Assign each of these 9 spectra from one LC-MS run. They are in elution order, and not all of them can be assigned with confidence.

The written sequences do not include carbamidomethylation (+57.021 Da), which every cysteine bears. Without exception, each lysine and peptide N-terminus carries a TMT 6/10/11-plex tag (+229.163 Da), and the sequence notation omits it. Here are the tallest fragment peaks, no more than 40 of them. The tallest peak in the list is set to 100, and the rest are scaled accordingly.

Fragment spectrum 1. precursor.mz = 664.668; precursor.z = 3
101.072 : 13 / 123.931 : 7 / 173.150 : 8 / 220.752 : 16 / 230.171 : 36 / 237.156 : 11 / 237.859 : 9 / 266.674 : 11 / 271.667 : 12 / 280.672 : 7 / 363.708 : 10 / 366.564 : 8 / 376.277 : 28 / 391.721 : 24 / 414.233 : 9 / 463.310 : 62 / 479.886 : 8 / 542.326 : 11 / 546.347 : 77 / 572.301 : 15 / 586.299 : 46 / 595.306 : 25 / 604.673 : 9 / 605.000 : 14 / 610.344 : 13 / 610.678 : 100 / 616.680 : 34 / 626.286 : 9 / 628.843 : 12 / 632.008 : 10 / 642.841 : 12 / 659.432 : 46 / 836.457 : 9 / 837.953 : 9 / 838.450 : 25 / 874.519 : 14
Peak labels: 376.28 (y1); 463.31 (y2); 610.34 (y3); 237.16 (b2²⁺); 546.35 (y3-CH4SO); 659.43 (y4-CH4SO); 874.52 (y6-CH4SO); 542.33 (b3-H3PO4); 271.67 (b3-H3PO4²⁺); 363.71 (b5-H3PO4²⁺); 414.23 (b6-H3PO4²⁺); 586.30 (b9-H3PO4²⁺); 626.29 (b9-H2O²⁺); 642.84 (b10-H3PO4²⁺); 632.01 (p-H3PO4³⁺); 101.07 (Q immonium); 230.17 (tag ion)
Call: SRS[Phospho]PSTESQLM[Oxidation]SK
Confidence in the match: high, 85%
Alternatives: S[Phospho]RSPSTESQLM[Oxidation]SK - very low, 5%; SRSPS[Phospho]TESQLM[Oxidation]SK - very low, 5%
These differ only in where the modification sits.

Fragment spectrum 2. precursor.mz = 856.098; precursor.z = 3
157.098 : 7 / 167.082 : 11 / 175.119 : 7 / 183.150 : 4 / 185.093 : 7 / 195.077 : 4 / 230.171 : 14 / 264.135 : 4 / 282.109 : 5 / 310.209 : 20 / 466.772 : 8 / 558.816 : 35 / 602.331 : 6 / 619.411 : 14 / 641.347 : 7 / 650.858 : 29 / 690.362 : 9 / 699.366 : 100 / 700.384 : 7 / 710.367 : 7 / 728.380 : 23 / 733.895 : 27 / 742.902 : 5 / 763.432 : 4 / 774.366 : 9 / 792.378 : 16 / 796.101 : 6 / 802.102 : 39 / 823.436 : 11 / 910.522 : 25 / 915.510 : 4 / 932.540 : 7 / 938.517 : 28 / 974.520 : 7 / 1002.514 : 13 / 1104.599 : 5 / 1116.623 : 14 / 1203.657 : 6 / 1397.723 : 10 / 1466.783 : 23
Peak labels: 175.12 (y1); 619.41 (y3); 310.21 (y3²⁺); 932.54 (y6); 466.77 (y6²⁺); 1116.62 (y8); 558.82 (y8²⁺); 1203.66 (y9); 602.33 (y9²⁺); 650.86 (y10²⁺); 792.38 (b6); 1002.51 (b8); 915.51 (y6-NH3); 1466.78 (y12-H3PO4); 733.90 (y12-H3PO4²⁺); 641.35 (b5-CH4SO); 728.38 (b6-CH4SO); 774.37 (b6-H2O); 938.52 (b8-CH4SO); 974.52 (a8); 823.44 (p-H3PO4³⁺); 157.10 (internal-PS-CO); 167.08 (internal-PS-H2O); 185.09 (internal-PS); 230.17 (tag ion)
Call: M[Oxidation]GPSSSPIPS[Phospho]PSPSPTDSKR
Confidence in the match: high, 90%

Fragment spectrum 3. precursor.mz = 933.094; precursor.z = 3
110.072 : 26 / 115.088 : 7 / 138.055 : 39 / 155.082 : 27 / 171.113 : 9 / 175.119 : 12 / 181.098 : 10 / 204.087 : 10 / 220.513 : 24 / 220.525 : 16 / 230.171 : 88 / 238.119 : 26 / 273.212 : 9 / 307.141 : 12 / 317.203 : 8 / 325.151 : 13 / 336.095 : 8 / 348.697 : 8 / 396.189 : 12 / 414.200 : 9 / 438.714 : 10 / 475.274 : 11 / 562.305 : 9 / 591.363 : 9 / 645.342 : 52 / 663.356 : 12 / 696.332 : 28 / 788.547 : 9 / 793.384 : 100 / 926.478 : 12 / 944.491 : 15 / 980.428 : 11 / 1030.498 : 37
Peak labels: 175.12 (y1); 696.33 (y6); 793.38 (y7); 317.20 (b1); 475.27 (b3); 562.31 (b4); 663.36 (b5); 438.71 (y8-H3PO4²⁺); 1030.50 (y10-H3PO4); 645.34 (b5-H2O); 944.49 (b8-H3PO4); 155.08 (internal-PG); 336.10 (internal-T[Phospho]PG); 414.20 (internal-PGSTA); 230.17 (tag ion)
Call: SGTSTPTT[Phospho]PGSTAITPGT[Phospho]PPSYSSR
Confidence in the match: very low, 35%
Alternatives: SGTST[Phospho]PTTPGSTAITPGT[Phospho]PPSYSSR - very low, 15%; SGTSTPT[Phospho]TPGSTAITPGT[Phospho]PPSYSSR - very low, 15%; SGTSTPTTPGSTAIT[Phospho]PGT[Phospho]PPSYSSR - very low, 15%
These differ only in where the modification sits.

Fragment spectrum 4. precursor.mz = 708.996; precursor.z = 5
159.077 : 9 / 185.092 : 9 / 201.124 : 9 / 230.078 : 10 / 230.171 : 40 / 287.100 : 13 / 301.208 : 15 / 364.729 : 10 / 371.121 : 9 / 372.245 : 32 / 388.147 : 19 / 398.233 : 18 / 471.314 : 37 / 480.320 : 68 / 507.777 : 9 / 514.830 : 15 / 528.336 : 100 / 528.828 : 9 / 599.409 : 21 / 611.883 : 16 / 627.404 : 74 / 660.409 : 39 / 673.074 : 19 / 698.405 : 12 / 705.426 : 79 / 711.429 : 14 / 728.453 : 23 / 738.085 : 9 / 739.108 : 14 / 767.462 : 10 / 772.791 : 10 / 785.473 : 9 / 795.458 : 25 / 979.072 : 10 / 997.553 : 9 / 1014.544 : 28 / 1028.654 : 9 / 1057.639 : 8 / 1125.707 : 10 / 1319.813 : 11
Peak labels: 480.32 (y4²⁺); 738.09 (y13³⁺); 301.21 (b1); 372.25 (b2); 471.31 (b3); 528.34 (b4); 627.40 (b5); 728.45 (b6); 785.47 (b7); 1014.54 (b9); 1028.65 (y5-H3PO4); 514.83 (y5-H3PO4²⁺); 1125.71 (y6-H3PO4); 611.88 (y7-H3PO4²⁺); 1319.81 (y8-H3PO4); 660.41 (y8-H3PO4²⁺); 1057.64 (y13-H3PO4²⁺); 767.46 (b7-H2O); 599.41 (a5); 159.08 (internal-TG); 201.12 (internal-VT); 230.08 (internal-ND); 287.10 (internal-GND); 388.15 (internal-TGND); 698.41 (internal-PNKE); 795.46 (internal-PPNKE); 230.17 (tag ion)
Call: AAVGVTGNDITTPPNKEPPPS[Phospho]PEKK
Confidence in the match: very high, 99%

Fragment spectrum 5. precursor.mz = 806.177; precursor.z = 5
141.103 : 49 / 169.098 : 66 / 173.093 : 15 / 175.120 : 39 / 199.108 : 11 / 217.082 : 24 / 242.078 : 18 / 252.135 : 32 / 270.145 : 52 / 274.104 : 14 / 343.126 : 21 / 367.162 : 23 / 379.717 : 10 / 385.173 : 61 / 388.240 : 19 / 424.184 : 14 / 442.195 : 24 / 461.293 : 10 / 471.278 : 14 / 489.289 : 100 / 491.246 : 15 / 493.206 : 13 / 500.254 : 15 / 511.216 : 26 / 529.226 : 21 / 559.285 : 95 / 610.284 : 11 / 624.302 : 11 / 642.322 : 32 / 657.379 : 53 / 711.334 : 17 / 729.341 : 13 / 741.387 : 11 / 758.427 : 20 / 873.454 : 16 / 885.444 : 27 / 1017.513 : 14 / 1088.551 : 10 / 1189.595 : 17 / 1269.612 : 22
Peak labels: 175.12 (y1); 559.29 (y5); 388.24 (b2); 489.29 (b3); 657.38 (b5); 758.43 (b6); 873.45 (b7); 1017.51 (b9); 1088.55 (b10); 1189.60 (b11); 642.32 (y6-H3PO4); 741.39 (y7-H3PO4); 885.44 (y9-H3PO4); 1269.61 (y13-H3PO4); 471.28 (b3-H2O); 461.29 (a3); 141.10 (internal-PA-CO); 169.10 (internal-PA); 173.09 (internal-AT); 199.11 (internal-TP); 217.08 (internal-TD); 252.14 (internal-ATP-H2O); 270.15 (internal-ATP); 274.10 (internal-TDG); 385.17 (internal-PATD); 442.20 (internal-PATDG); 529.23 (internal-PATDGS)
Call: SATPATDGSATPATDGSVTPATDGSITPATDGSVT[Phospho]PATDR
Confidence in the match: high, 90%

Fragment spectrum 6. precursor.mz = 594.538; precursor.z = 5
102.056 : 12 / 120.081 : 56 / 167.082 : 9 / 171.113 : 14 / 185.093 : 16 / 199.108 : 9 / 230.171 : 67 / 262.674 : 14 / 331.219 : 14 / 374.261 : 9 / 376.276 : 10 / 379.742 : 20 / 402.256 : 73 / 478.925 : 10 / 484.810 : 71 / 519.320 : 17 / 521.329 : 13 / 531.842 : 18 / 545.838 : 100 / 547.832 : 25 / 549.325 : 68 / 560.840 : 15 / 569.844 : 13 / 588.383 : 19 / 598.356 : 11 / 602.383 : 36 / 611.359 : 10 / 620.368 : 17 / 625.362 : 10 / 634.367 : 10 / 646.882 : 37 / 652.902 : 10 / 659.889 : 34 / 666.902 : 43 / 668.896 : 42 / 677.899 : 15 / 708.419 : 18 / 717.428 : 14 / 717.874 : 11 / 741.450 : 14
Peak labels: 376.28 (y1); 379.74 (y4²⁺); 484.81 (y6²⁺); 478.93 (y10³⁺); 331.22 (b1); 402.26 (b2); 549.33 (b3); 545.84 (b6²⁺); 602.38 (b7²⁺); 666.90 (b8²⁺); 717.43 (b9²⁺); 741.45 (y4-NH3); 519.32 (y7-H3PO4²⁺); 569.84 (y8-H3PO4²⁺); 620.37 (y9-H3PO4²⁺); 668.90 (y10-H3PO4²⁺); 708.42 (b9-H2O²⁺); 374.26 (a2); 521.33 (a3); 167.08 (internal-PS-H2O); 171.11 (internal-TP-CO); 185.09 (internal-PS); 199.11 (internal-TP); 102.06 (E immonium); 120.08 (F immonium); 230.17 (tag ion)
Call: TAFPSKLETTPTTS[Phospho]PLPERK
Confidence in the match: high, 95%

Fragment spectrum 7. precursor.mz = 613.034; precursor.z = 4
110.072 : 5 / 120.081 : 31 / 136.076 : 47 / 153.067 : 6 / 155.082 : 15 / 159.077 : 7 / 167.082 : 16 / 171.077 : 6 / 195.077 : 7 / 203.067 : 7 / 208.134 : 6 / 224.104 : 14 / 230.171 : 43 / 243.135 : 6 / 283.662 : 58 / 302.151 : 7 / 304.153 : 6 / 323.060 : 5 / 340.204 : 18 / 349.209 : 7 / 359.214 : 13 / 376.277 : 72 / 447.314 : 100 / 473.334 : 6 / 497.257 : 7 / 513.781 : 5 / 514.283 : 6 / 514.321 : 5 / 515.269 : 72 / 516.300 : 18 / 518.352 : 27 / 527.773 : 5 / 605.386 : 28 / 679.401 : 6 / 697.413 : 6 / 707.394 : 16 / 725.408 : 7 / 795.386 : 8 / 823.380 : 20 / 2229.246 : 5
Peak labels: 376.28 (y1); 447.31 (y2); 518.35 (y3); 605.39 (y4); 359.21 (b1); 823.38 (b5); 515.27 (b3-H3PO4); 725.41 (b5-H3PO4); 795.39 (a5); 155.08 (internal-PG); 159.08 (internal-SA); 203.07 (internal-SD); 302.15 (internal-PGF); 120.08 (F immonium); 136.08 (Y immonium); 230.17 (tag ion)
Call: ESS[Phospho]PLYS[Phospho]PGFSDSTSAAK
Confidence in the match: low, 55%
Alternatives: ES[Phospho]SPLYS[Phospho]PGFSDSTSAAK - very low, 10%; ESS[Phospho]PLYSPGFS[Phospho]DSTSAAK - very low, 10%; ESS[Phospho]PLYSPGFSDS[Phospho]TSAAK - very low, 5%
These differ only in where the modification sits.

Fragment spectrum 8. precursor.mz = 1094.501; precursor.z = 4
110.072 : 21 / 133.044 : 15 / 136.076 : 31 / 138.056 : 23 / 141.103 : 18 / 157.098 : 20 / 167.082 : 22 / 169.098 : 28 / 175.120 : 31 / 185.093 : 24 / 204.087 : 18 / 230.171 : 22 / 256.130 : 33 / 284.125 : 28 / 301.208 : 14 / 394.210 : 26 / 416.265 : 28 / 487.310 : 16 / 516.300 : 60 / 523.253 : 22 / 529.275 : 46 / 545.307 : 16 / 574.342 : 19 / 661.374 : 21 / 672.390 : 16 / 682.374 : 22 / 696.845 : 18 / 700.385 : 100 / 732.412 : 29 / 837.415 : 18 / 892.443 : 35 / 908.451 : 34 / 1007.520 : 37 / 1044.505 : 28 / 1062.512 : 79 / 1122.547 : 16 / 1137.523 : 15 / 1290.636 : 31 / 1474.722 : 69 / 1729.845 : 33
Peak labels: 175.12 (y1); 529.28 (y4); 301.21 (b1); 516.30 (b3); 700.39 (b5); 1137.52 (y10-H3PO4); 682.37 (b5-H2O); 672.39 (a5); 394.21 (internal-PPAQ); 523.25 (internal-PPAQE); 110.07 (H immonium); 136.08 (Y immonium); 230.17 (tag ion)
Call: ASQPSPPAQEAGYSTLAQSYTPDHPSELPEEPSS[Phospho]PQER
Confidence in the match: low, 45%
Alternatives: ASQPSPPAQEAGYSTLAQSYTPDHPSELPEEPS[Phospho]SPQER - very low, 15%
These differ only in where the modification sits.

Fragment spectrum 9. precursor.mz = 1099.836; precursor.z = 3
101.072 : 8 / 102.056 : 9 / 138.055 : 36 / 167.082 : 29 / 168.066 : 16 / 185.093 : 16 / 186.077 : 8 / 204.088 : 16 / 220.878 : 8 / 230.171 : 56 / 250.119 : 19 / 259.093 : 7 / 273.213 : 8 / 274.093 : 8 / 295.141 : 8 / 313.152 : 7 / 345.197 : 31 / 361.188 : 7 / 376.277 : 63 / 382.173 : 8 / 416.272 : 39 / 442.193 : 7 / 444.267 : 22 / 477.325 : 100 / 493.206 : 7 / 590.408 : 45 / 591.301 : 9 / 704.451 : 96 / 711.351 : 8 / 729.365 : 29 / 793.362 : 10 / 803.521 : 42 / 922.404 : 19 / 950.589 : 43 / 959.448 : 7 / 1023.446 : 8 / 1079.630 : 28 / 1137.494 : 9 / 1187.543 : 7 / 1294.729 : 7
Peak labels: 376.28 (y1); 477.33 (y2); 590.41 (y3); 704.45 (y4); 803.52 (y5); 950.59 (y6); 1079.63 (y7); 1294.73 (y9); 959.45 (y14²⁺); 345.20 (b1); 444.27 (b2); 591.30 (b3); 793.36 (b5); 922.40 (b6); 1023.45 (b7); 1137.49 (b8); 729.37 (b5-CH4SO); 1187.54 (b9-CH4SO); 416.27 (a2); 167.08 (internal-PS-H2O); 185.09 (internal-PS); 259.09 (internal-EE); 295.14 (internal-PSQ-H2O); 313.15 (internal-PSQ); 361.19 (internal-FVN); 442.19 (internal-PSQE); 101.07 (Q immonium); 102.06 (E immonium); 230.17 (tag ion)
Call: DVM[Oxidation]SDETNNEETES[Phospho]PSQEFVNITK
Confidence in the match: moderate, 80%
Alternatives: DVM[Oxidation]SDETNNEET[Phospho]ESPSQEFVNITK - very low, 15%; DVM[Oxidation]SDETNNEETESPS[Phospho]QEFVNITK - very low, 5%
These differ only in where the modification sits.

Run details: Sample from Mus musculus. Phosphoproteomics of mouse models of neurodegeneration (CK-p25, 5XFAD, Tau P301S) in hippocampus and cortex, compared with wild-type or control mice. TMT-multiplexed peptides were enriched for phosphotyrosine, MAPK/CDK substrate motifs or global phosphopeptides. Conditions of this sample: method: TMT labelled, phosphopeptide enrichment, LC-MS/MS. Digestion of the proteins employed trypsin. Fragmentation was done with HCD.